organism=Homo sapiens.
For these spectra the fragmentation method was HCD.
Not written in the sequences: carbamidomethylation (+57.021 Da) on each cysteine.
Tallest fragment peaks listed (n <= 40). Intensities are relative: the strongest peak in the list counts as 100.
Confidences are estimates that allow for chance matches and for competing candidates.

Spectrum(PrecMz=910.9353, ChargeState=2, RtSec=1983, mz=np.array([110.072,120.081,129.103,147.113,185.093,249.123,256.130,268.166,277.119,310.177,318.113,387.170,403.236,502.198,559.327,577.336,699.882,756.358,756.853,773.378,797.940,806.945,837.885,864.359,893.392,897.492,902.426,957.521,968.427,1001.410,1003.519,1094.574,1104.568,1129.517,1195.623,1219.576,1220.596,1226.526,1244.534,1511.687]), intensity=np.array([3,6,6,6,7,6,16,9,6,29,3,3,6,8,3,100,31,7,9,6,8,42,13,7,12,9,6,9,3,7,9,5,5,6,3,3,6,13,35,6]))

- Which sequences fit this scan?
  * FEGEYTHHKDPGIYK | firm

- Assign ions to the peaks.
  147.113 = y1, 310.177 = y2, 577.336 = y5, 957.521 = y8, 1094.574 = y9, 1195.623 = y10, 277.119 = b2, 864.359 = b7, 1001.410 = b8, 1129.517 = b9, 1244.534 = b10, 1511.687 = b13, 756.358 = b13++, 837.885 = b14++, 129.103 = y1-H2O, 1226.526 = b10-H2O, 249.123 = a2, 902.426 = prec-NH3++, 268.166 = int. PGI, 110.072 = H immonium, 120.081 = F immonium, 756.853 = b13++ 13C

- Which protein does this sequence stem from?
  Methionine-R-sulfoxide reductase B3 (MSRB3, Q8IXL7), residues 71 to 85.